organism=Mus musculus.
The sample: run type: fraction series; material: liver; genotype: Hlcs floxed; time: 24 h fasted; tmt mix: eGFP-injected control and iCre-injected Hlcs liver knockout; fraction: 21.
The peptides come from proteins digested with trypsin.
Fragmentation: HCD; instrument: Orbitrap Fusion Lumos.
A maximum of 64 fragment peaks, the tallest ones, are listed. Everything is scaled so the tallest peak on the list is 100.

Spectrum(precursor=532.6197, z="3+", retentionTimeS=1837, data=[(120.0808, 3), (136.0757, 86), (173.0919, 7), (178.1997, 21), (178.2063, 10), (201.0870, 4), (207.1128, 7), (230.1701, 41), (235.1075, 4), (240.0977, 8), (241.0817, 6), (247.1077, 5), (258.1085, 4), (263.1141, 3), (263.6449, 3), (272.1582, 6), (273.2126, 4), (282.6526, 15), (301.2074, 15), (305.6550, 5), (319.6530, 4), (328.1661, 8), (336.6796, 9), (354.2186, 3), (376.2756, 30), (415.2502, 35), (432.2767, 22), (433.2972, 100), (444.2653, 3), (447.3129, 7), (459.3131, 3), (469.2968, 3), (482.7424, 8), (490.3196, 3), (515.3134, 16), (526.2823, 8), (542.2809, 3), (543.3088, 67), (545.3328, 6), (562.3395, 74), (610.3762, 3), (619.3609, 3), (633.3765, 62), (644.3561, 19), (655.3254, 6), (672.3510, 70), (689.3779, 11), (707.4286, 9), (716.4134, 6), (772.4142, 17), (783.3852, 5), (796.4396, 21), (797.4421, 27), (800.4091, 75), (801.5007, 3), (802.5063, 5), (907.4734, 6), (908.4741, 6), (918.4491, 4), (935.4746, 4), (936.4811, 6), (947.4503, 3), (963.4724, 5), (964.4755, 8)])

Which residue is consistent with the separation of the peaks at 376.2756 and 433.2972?
Observed difference: 57.0216. Matching residue: glycine (G). Residue mass: 57.0215.

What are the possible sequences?
(+229.16)-ANQEQYAEGK(+229.16) - 99%

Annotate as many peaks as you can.
- 433.2972: y2
- 136.0757: imm(Y)
- 800.4091: b5
- 562.3395: y3
- 672.3510: b4
- 543.3088: b3
- 633.3765: y4
- 230.1701: intact tag
- 415.2502: b2
- 376.2756: y1
- 796.4396: y5
- 644.3561: a4
- 772.4142: a5
- 515.3134: a3
- 301.2074: b1
- 526.2823: b3-NH3
- 240.0977: QE-H2O internal
- 173.0919: AE-CO internal
- 207.1128: YA-CO internal
- 908.4741: y6-NH3 M+1
- 655.3254: b4-NH3
- 907.4734: y6-NH3
- 963.4724: b6
- 783.3852: b5-NH3
- 258.1085: QE internal
- 935.4746: a6
- 235.1075: YA internal
- 273.2126: a1
- 201.0870: AE internal